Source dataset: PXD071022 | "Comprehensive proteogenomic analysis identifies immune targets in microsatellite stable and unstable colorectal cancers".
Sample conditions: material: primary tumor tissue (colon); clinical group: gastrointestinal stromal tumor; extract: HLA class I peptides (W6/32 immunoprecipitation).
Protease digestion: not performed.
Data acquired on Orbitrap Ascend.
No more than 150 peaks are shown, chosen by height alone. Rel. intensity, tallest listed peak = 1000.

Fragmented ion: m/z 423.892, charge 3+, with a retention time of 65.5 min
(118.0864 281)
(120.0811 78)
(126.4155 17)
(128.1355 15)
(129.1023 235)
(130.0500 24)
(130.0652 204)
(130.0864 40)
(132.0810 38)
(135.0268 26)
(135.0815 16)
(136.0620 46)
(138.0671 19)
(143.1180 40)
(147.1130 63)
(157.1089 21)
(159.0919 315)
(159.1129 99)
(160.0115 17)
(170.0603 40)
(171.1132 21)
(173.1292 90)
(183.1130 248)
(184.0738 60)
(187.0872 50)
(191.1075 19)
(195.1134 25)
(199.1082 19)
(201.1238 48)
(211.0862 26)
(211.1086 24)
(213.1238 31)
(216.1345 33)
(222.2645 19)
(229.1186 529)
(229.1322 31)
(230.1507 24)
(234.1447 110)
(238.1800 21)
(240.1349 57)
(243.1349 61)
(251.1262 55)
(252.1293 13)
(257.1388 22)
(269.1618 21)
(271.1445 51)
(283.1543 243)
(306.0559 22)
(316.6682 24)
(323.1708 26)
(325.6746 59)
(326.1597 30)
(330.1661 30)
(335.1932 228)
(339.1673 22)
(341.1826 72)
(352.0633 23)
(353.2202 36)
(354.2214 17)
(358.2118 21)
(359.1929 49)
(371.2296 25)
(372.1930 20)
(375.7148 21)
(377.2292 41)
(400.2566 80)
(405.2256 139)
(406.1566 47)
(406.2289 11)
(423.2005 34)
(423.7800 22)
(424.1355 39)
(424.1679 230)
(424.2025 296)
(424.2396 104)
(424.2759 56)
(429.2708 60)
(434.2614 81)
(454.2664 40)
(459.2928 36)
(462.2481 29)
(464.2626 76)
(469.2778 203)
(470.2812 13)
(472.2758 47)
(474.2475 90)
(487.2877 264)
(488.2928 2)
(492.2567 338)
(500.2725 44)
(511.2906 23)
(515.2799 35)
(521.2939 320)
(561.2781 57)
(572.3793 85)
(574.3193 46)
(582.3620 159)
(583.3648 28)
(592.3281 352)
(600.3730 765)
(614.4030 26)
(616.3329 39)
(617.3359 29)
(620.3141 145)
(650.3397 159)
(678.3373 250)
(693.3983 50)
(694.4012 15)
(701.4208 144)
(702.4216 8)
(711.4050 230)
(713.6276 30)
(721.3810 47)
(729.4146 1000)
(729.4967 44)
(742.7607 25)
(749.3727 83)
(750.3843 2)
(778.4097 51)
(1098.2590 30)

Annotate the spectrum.
y1 +K (147.11), y2 +S (234.14), y3 +T (335.19), y4 +V (434.26), y5 +S (521.29), y6 +A (592.33), y7 +W (778.41), b3 +RTF (405.23), b4 +S (492.26), b5 +W (678.34), b6 +A (749.37), y1-H2O (129.10), y1-NH3 (130.09), y2-H2O (216.13), y6-H2O (574.32), b4-H2O (474.25), a3 (377.23), a4 (464.26), a5 (650.34), a6 (721.38), int. ASVT (359.19), immonium F (120.08), b3 iso1 (406.23)

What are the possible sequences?
RTFSWASVTSK - 99%

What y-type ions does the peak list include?
y1, y2, y3, y4, y5, y6 and y7.

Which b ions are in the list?
b3, b4, b5 and b6.

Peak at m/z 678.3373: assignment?
The peak at m/z 678.3373 comes from b5, that is, the first 5 residues (RTFSW), charge 1+.

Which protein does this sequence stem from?
Ras GTPase-activating protein-binding protein 1 (G3BP1, Q13283), residues 247 to 257.